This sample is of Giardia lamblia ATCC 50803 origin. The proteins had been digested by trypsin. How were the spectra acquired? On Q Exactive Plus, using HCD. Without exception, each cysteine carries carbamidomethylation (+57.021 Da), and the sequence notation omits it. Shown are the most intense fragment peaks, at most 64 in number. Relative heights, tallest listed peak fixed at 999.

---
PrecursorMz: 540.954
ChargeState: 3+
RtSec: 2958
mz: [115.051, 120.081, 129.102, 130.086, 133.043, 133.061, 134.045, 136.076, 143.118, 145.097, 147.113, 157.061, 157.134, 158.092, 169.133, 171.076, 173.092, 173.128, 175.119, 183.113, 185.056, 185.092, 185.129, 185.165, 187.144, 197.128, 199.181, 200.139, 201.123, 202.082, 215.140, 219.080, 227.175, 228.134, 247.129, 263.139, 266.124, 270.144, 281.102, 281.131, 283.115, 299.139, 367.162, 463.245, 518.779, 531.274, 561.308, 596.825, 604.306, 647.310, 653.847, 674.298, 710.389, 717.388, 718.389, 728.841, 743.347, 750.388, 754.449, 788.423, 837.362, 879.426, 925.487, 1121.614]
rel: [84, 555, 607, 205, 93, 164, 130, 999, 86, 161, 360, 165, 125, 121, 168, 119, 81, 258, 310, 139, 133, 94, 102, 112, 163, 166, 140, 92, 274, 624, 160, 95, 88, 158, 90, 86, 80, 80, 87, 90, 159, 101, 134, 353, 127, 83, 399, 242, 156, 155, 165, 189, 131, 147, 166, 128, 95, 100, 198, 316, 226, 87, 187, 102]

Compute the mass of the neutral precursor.
Applying (m/z − 1.00728) × 3 yields 1619.840 Da.

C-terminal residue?
The residue is arginine (R).

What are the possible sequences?
1) SNLNAPVHAINSIDR [firm, 99%]

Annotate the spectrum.
175.119 (y1), 604.306 (y5), 717.388 (y6), 788.423 (y7), 925.487 (y8), 463.245 (y8(2+)), 1121.614 (y10), 561.308 (y10(2+)), 596.825 (y11(2+)), 653.847 (y12(2+)), 710.389 (y13(2+)), 202.082 (b2), 158.092 (y1-NH3), 185.056 (b2-NH3)

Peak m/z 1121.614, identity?
At m/z 1121.614 the ion is y10, which denotes the last 10 residues (PVHAINSIDR), charge 1+.